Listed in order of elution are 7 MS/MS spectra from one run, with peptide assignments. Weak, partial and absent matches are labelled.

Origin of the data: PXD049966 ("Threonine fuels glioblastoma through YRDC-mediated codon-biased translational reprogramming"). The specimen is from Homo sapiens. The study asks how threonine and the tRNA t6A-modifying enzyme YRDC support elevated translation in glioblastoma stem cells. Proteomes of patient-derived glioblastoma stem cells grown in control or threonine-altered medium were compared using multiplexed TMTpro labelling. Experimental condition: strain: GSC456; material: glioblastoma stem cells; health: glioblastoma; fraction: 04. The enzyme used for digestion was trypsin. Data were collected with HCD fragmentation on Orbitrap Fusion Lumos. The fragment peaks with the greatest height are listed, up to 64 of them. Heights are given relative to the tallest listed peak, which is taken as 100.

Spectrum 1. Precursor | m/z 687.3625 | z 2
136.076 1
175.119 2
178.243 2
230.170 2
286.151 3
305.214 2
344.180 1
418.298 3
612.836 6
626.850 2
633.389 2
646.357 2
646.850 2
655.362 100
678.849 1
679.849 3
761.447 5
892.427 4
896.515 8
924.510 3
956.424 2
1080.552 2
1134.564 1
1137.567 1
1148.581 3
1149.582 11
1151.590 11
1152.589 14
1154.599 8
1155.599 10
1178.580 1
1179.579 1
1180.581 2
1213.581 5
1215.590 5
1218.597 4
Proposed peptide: (+304.21)-LTNQYM(+15.99)QR (prob. 85%); something else (prob. 15%)
Formula: C52[13C]7H97N15[15N]2O18S | Share of listed intensity explained: 58% | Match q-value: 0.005 | Order taken from the database: T2-N3, M6-Q7
Annotation:
136.076 1 Y immonium
175.119 2 y1
178.243 2 n/a
230.170 2 n/a
286.151 3 y2-NH3
305.214 2 whole tag
344.180 1 n/a
418.298 3 b1
612.836 6 n/a
626.850 2 n/a
633.389 2 b3
646.357 2 n/a
646.850 2 n/a
655.362 100 p-CH4SO²⁺
678.849 1 p-NH3²⁺
679.849 3 n/a
761.447 5 b4
892.427 4 y7-CH4SO
896.515 8 a5
924.510 3 b5
956.424 2 y7
1080.552 2 n/a
1134.564 1 n/a
1137.567 1 n/a
1148.581 3 n/a
1149.582 11 n/a
1151.590 11 n/a
1152.589 14 n/a
1154.599 8 n/a
1155.599 10 n/a
1178.580 1 n/a
1179.579 1 n/a
1180.581 2 n/a
1213.581 5 n/a
1215.590 5 n/a
1218.597 4 n/a

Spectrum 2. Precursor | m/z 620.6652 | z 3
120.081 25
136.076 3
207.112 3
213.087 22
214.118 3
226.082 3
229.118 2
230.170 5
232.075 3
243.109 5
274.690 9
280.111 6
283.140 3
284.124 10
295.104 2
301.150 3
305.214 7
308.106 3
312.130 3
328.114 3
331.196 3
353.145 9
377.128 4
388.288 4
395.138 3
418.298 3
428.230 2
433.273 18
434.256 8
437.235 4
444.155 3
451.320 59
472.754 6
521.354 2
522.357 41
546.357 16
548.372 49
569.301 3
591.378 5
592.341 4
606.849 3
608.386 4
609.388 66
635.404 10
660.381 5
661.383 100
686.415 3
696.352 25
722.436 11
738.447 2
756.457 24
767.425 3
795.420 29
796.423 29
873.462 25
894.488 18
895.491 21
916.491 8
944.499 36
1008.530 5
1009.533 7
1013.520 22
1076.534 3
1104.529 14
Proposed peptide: (+304.21)-QIDPDAC(+57.02)FSAK(+304.21) (prob. 99%)
Formula: C69[13C]14H132N16[15N]4O25S | Share of listed intensity explained: 60% | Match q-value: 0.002 | From protein: Non-selective voltage-gated ion channel VDAC1 (VDAC1, P21796) | Order taken from the database: P4-D5
Annotation:
120.081 25 F immonium
136.076 3 n/a
207.112 3 n/a
213.087 22 internal DP
214.118 3 n/a
226.082 3 n/a
229.118 2 internal ID
230.170 5 n/a
232.075 3 internal AC(+57.02)
243.109 5 n/a
274.690 9 n/a
280.111 6 internal C(+57.02)F-CO
283.140 3 n/a
284.124 10 internal PDA
295.104 2 n/a
301.150 3 n/a
305.214 7 whole tag
308.106 3 internal C(+57.02)F
312.130 3 n/a
328.114 3 internal DPD
331.196 3 n/a
353.145 9 n/a
377.128 4 internal C(+57.02)FS-H2O
388.288 4 n/a
395.138 3 internal C(+57.02)FS
418.298 3 n/a
428.230 2 n/a
433.273 18 b1
434.256 8 n/a
437.235 4 n/a
444.155 3 internal PDAC(+57.02)
451.320 59 y1
472.754 6 n/a
521.354 2 n/a
522.357 41 y2
546.357 16 b2
548.372 49 n/a
569.301 3 n/a
591.378 5 y3-H2O
592.341 4 n/a
606.849 3 n/a
608.386 4 n/a
609.388 66 y3
635.404 10 n/a
660.381 5 n/a
661.383 100 b3
686.415 3 n/a
696.352 25 n/a
722.436 11 n/a
738.447 2 y4-H2O
756.457 24 y4
767.425 3 n/a
795.420 29 n/a
796.423 29 n/a
873.462 25 b5
894.488 18 n/a
895.491 21 n/a
916.491 8 y5
944.499 36 b6
1008.530 5 n/a
1009.533 7 n/a
1013.520 22 n/a
1076.534 3 a7
1104.529 14 b7

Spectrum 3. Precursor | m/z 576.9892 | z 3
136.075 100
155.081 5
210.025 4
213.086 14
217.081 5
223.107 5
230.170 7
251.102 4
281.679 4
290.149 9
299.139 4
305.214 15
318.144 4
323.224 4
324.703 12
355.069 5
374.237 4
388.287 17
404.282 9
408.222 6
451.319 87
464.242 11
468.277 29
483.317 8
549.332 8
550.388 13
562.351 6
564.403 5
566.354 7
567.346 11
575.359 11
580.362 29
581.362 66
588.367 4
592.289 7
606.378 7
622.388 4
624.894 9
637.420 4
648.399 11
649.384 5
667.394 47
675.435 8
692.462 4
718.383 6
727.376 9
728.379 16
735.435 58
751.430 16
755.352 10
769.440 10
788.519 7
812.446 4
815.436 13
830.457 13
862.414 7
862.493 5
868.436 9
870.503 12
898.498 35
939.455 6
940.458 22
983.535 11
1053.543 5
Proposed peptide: (+304.21)-YLPGYYSEK(+304.21) selected as M+1 (prob. 99%)
Formula: C70[13C]14H124N12[15N]4O22 | Share of listed intensity explained: 59% | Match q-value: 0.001 | From protein: TBC1 domain family member 10A (TBC1D10A, Q9BXI6) | Order taken from the database: P3-G4
Annotation:
136.075 100 Y immonium
155.081 5 internal PG
210.025 4 n/a
213.086 14 n/a
217.081 5 internal SE
223.107 5 internal YS-CO
230.170 7 n/a
251.102 4 internal YS
281.679 4 y2-H2O²⁺
290.149 9 n/a
299.139 4 n/a
305.214 15 whole tag
318.144 4 internal PGY
323.224 4 n/a
324.703 12 n/a
355.069 5 n/a
374.237 4 n/a
388.287 17 n/a
404.282 9 n/a
408.222 6 n/a
451.319 87 y1
464.242 11 n/a
468.277 29 b1
483.317 8 n/a
549.332 8 n/a
550.388 13 n/a
562.351 6 y2-H2O
564.403 5 n/a
566.354 7 n/a
567.346 11 n/a
575.359 11 n/a
580.362 29 y2
581.362 66 b2
588.367 4 n/a
592.289 7 n/a
606.378 7 n/a
622.388 4 n/a
624.894 9 n/a
637.420 4 n/a
648.399 11 n/a
649.384 5 y3-H2O
667.394 47 y3
675.435 8 n/a
692.462 4 n/a
718.383 6 n/a
727.376 9 n/a
728.379 16 n/a
735.435 58 b4
751.430 16 n/a
755.352 10 n/a
769.440 10 n/a
788.519 7 n/a
812.446 4 y4-H2O
815.436 13 n/a
830.457 13 y4
862.414 7 n/a
862.493 5 n/a
868.436 9 n/a
870.503 12 a5
898.498 35 b5
939.455 6 n/a
940.458 22 n/a
983.535 11 n/a
1053.543 5 n/a

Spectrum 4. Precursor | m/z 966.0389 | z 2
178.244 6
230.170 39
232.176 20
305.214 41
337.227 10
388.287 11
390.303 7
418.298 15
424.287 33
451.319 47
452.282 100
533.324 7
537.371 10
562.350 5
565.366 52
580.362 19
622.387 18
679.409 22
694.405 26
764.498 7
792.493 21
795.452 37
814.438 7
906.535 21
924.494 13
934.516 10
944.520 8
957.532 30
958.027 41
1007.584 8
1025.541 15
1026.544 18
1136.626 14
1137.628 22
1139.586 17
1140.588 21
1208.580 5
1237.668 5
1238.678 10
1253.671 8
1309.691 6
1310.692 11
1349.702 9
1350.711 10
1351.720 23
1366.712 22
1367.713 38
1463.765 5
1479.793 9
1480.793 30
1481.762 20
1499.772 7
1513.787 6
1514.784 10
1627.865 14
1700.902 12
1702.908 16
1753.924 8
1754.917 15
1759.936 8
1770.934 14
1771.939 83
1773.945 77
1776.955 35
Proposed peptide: (+304.21)-FIGGLNTETNEK(+304.21) (prob. 99%)
Formula: C73[13C]14H141N17[15N]4O27 | Share of listed intensity explained: 53% | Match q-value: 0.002 | Order taken from the database: none
Annotation:
178.244 6 n/a
230.170 39 n/a
232.176 20 n/a
305.214 41 whole tag
337.227 10 n/a
388.287 11 n/a
390.303 7 n/a
418.298 15 n/a
424.287 33 a1
451.319 47 y1
452.282 100 b1
533.324 7 n/a
537.371 10 a2
562.350 5 y2-H2O
565.366 52 b2
580.362 19 y2
622.387 18 b3
679.409 22 b4
694.405 26 y3
764.498 7 a5
792.493 21 b5
795.452 37 y4
814.438 7 n/a
906.535 21 b6
924.494 13 y5
934.516 10 n/a
944.520 8 n/a
957.532 30 p-NH3²⁺
958.027 41 p-NH3²⁺ isotope
1007.584 8 b7
1025.541 15 y6
1026.544 18 y6 isotope
1136.626 14 b8
1137.628 22 n/a
1139.586 17 y7
1140.588 21 y7 isotope
1208.580 5 n/a
1237.668 5 b9
1238.678 10 n/a
1253.671 8 n/a
1309.691 6 y9
1310.692 11 n/a
1349.702 9 n/a
1350.711 10 n/a
1351.720 23 b10
1366.712 22 y10
1367.713 38 n/a
1463.765 5 n/a
1479.793 9 y11
1480.793 30 n/a
1481.762 20 n/a
1499.772 7 n/a
1513.787 6 n/a
1514.784 10 n/a
1627.865 14 n/a
1700.902 12 n/a
1702.908 16 n/a
1753.924 8 n/a
1754.917 15 n/a
1759.936 8 n/a
1770.934 14 n/a
1771.939 83 n/a
1773.945 77 n/a
1776.955 35 n/a

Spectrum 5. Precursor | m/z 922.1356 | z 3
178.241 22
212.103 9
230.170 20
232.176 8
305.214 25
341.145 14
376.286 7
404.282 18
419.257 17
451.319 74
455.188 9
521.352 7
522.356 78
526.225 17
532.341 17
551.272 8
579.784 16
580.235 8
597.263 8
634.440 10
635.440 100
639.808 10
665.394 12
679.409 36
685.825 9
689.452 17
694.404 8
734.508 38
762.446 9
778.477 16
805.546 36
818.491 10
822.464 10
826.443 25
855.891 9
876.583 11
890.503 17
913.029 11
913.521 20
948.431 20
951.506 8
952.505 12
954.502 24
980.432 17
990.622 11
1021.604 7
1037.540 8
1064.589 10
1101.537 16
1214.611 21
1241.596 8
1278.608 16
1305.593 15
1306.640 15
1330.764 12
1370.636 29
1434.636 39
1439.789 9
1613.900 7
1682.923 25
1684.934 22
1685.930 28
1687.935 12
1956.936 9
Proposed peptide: (+304.21)-NLFM(+31.99)QMGM(+15.99)EPNENAAVIAK(+304.21) (prob. 45%); (+304.21)-NLFMQM(+31.99)GM(+15.99)EPNENAAVIAK(+304.21) (prob. 40%)
From protein: Neurabin-1 (PPP1R9A, Q9ULJ8)
Annotation for the leading candidate:
178.241 22 n/a
212.103 9 internal PN
230.170 20 n/a
232.176 8 n/a
305.214 25 whole tag
341.145 14 internal EPN
376.286 7 n/a
404.282 18 n/a
419.257 17 b1
451.319 74 y1
455.188 9 internal PNEN
521.352 7 n/a
522.356 78 y2
526.225 17 internal PNENA
532.341 17 b2
551.272 8 n/a
579.784 16 n/a
580.235 8 n/a
597.263 8 internal PNENAA
634.440 10 n/a
635.440 100 y3
639.808 10 n/a
665.394 12 n/a
679.409 36 b3
685.825 9 n/a
689.452 17 n/a
694.404 8 n/a
734.508 38 y4
762.446 9 n/a
778.477 16 n/a
805.546 36 y5
818.491 10 n/a
822.464 10 n/a
826.443 25 n/a
855.891 9 n/a
876.583 11 y6
890.503 17 n/a
913.029 11 n/a
913.521 20 n/a
948.431 20 n/a
951.506 8 n/a
952.505 12 n/a
954.502 24 n/a
980.432 17 n/a
990.622 11 y7
1021.604 7 n/a
1037.540 8 n/a
1064.589 10 n/a
1101.537 16 b6
1214.611 21 n/a
1241.596 8 b8-CH4SO
1278.608 16 n/a
1305.593 15 b8
1306.640 15 n/a
1330.764 12 y10
1370.636 29 b9-CH4SO
1434.636 39 b9
1439.789 9 n/a
1613.900 7 n/a
1682.923 25 n/a
1684.934 22 n/a
1685.930 28 n/a
1687.935 12 n/a
1956.936 9 n/a

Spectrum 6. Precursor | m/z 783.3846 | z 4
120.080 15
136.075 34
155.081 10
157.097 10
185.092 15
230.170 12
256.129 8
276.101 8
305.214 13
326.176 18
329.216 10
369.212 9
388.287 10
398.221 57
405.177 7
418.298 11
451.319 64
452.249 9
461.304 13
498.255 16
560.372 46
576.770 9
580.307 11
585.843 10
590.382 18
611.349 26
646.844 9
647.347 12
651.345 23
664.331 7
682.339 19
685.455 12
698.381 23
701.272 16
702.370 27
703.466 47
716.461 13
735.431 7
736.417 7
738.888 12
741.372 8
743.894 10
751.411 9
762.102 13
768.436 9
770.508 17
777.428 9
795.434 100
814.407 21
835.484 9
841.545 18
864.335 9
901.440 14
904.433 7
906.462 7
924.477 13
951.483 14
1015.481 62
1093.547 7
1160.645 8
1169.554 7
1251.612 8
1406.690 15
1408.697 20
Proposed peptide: (+304.21)-M(+15.99)QAYSNPGYSSFPSPTGLEPSC(+57.02)K(+304.21) selected as M+1 (prob. 99%)
Formula: C125[13C]14H211N29[15N]4O44S2 | Share of listed intensity explained: 56% | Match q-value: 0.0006 | From protein: E3 ubiquitin-protein ligase rififylin (RFFL, Q8WZ73) | Order taken from the database: P7-G8, Y9-F12, P13-S14, P15-L18
Annotation:
120.080 15 F immonium
136.075 34 Y immonium
155.081 10 internal PG
157.097 10 internal PS-CO
185.092 15 internal PS
230.170 12 n/a
256.129 8 internal PTG
276.101 8 n/a
305.214 13 whole tag
326.176 18 n/a
329.216 10 n/a
369.212 9 internal PTGL
388.287 10 n/a
398.221 57 y4²⁺
405.177 7 internal PGYS
418.298 11 n/a
451.319 64 y1
452.249 9 b1
461.304 13 n/a
498.255 16 internal PTGLE
560.372 46 n/a
576.770 9 n/a
580.307 11 b2
585.843 10 n/a
590.382 18 n/a
611.349 26 y2
646.844 9 y9²⁺
647.347 12 y9²⁺ isotope
651.345 23 b3
664.331 7 n/a
682.339 19 n/a
685.455 12 n/a
698.381 23 y3
701.272 16 n/a
702.370 27 n/a
703.466 47 n/a
716.461 13 n/a
735.431 7 n/a
736.417 7 n/a
738.888 12 y11²⁺
741.372 8 n/a
743.894 10 n/a
751.411 9 n/a
762.102 13 n/a
768.436 9 n/a
770.508 17 n/a
777.428 9 y4-H2O
795.434 100 y4
814.407 21 b4
835.484 9 n/a
841.545 18 n/a
864.335 9 n/a
901.440 14 b5
904.433 7 n/a
906.462 7 y5-H2O
924.477 13 y5
951.483 14 b6-CH4SO
1015.481 62 b6
1093.547 7 n/a
1160.645 8 n/a
1169.554 7 b8
1251.612 8 n/a
1406.690 15 n/a
1408.697 20 n/a

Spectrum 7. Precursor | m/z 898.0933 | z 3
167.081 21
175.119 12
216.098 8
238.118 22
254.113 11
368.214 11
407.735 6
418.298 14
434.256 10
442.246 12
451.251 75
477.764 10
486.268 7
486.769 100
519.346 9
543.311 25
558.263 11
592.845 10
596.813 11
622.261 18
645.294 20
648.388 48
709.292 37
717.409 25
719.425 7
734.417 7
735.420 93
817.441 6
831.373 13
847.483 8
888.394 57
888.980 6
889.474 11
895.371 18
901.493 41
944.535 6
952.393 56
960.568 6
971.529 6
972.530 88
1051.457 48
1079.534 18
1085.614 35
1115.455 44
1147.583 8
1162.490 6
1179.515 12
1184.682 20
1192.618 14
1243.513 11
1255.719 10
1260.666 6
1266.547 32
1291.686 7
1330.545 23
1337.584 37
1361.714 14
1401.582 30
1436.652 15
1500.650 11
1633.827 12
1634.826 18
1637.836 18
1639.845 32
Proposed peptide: (+304.21)-LTESP(+15.99)C(+57.02)ALVASQYGWSGNM(+15.99)ER (prob. 75%); something else (prob. 25%)
Annotation:
167.081 21 n/a
175.119 12 y1
216.098 8 n/a
238.118 22 n/a
254.113 11 n/a
368.214 11 n/a
407.735 6 n/a
418.298 14 b1
434.256 10 n/a
442.246 12 n/a
451.251 75 n/a
477.764 10 n/a
486.268 7 n/a
486.769 100 n/a
519.346 9 b2
543.311 25 n/a
558.263 11 y5-CH4SO
592.845 10 n/a
596.813 11 n/a
622.261 18 y5
645.294 20 y6-CH4SO
648.388 48 b3
709.292 37 y6
717.409 25 b4-H2O
719.425 7 n/a
734.417 7 n/a
735.420 93 b4
817.441 6 n/a
831.373 13 y7-CH4SO
847.483 8 n/a
888.394 57 y8-CH4SO
888.980 6 n/a
889.474 11 n/a
895.371 18 y7
901.493 41 n/a
944.535 6 n/a
952.393 56 y8
960.568 6 n/a
971.529 6 n/a
972.530 88 n/a
1051.457 48 y9-CH4SO
1079.534 18 b7
1085.614 35 n/a
1115.455 44 y9
1147.583 8 n/a
1162.490 6 n/a
1179.515 12 y10-CH4SO
1184.682 20 n/a
1192.618 14 b8
1243.513 11 y10
1255.719 10 n/a
1260.666 6 n/a
1266.547 32 y11-CH4SO
1291.686 7 b9
1330.545 23 y11
1337.584 37 y12-CH4SO
1361.714 14 n/a
1401.582 30 y12
1436.652 15 y13-CH4SO
1500.650 11 y13
1633.827 12 n/a
1634.826 18 n/a
1637.836 18 n/a
1639.845 32 n/a